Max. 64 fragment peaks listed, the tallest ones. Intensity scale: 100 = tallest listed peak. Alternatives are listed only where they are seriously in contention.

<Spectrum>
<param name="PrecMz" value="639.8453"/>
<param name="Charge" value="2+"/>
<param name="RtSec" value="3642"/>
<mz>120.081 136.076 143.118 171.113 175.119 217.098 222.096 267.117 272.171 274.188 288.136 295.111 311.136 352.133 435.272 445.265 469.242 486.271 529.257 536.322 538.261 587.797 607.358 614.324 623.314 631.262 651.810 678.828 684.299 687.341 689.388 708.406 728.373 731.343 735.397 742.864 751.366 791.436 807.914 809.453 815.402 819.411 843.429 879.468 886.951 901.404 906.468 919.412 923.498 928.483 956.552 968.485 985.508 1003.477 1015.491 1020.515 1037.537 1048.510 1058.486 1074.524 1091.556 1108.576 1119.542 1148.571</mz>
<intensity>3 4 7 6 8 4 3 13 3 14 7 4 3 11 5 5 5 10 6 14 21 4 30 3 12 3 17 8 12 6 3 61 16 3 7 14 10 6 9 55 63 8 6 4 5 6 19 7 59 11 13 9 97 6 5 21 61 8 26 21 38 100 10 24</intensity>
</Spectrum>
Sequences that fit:
  AVANNTTATFIR 99%
Modifications: none; Molecular formula: C55H91N17O18; Calculated mass: 1277.6728 Da; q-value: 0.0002
Explained peaks:
imm F: 120.08
a2: 143.12
b2: 171.11
y1: 175.12
y3: 435.27
y4: 536.32
y5: 607.36
y6: 708.41
y7-H2O: 791.44
y7: 809.45
y8-NH3: 906.47
y8: 923.50
y9-NH3: 1020.52
y9: 1037.54
y10-NH3: 1091.56
y10: 1108.58
Another precursor seems to contribute: MYGLSNQPDVR, charge 2, m/z 640.31; its peaks: y2 274.19, b2 295.11, b3 352.13, y4 486.27, y5 614.32, y6 728.37, y7 815.40, y8 928.48, y9 985.51, y10 1148.57

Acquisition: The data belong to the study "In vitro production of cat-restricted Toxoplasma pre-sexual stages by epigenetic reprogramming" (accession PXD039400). Species in the dataset: Homo sapiens and Toxoplasma gondii RH. Conditions of this sample: strain: RH AP2XII-1 mAID / AP2XI-2 mAID; material: infected human foreskin fibroblast cells; genotype: AP2XII-1 and AP2XI-2 conditional double knockdown (auxin-inducible degron); treatment: indole-3-acetic acid (AP2 depletion); time: 48 h; medium: DMEM with 10% fetal bovine serum. Proteins were digested with trypsin. The peptides were measured on Q Exactive HF.